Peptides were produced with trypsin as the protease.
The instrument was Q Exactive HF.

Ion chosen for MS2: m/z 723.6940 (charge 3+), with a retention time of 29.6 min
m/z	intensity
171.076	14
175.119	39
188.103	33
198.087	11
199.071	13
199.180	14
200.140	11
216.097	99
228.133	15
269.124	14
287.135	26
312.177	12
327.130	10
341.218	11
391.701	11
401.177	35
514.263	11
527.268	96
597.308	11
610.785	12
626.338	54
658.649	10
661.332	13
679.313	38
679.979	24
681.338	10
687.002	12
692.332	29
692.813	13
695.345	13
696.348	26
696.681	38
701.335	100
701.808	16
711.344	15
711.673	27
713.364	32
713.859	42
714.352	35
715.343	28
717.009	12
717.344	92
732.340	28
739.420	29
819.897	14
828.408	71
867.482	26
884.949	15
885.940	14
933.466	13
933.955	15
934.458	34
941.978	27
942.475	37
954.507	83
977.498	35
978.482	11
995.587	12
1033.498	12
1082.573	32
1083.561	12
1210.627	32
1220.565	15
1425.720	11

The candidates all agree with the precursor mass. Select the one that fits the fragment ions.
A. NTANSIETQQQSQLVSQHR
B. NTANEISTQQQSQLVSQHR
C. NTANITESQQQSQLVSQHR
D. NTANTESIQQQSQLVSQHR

Answer: C, NTANITESQQQSQLVSQHR. Matched ions (b and y): 15 for A, 15 for B, 19 for C and 15 for D.

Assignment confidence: 0.99
Interpreted peaks:
m/z 216.097: b2
m/z 527.268: y4
m/z 954.507: y8
m/z 828.408: y14²⁺
m/z 626.338: y5
m/z 713.859: y12²⁺ iso1
m/z 175.119: y1
m/z 942.475: y16²⁺ iso1
m/z 977.498: y17²⁺
m/z 401.177: b4
m/z 188.103: a2
m/z 1210.627: y10
m/z 1082.573: y9
m/z 713.364: y12²⁺
m/z 739.420: y6
m/z 941.978: y16²⁺
m/z 867.482: y7
m/z 287.135: b3
m/z 228.133: int NI
m/z 884.949: y15²⁺
m/z 269.124: b3-H2O
m/z 819.897: y14-NH3²⁺
m/z 933.466: y16-NH3²⁺
m/z 199.071: b2-NH3
m/z 661.332: y11-NH3²⁺
m/z 312.177: y2
m/z 341.218: int QLV
m/z 514.263: b5
m/z 1425.720: y12
m/z 198.087: b2-H2O
m/z 200.140: int NI-CO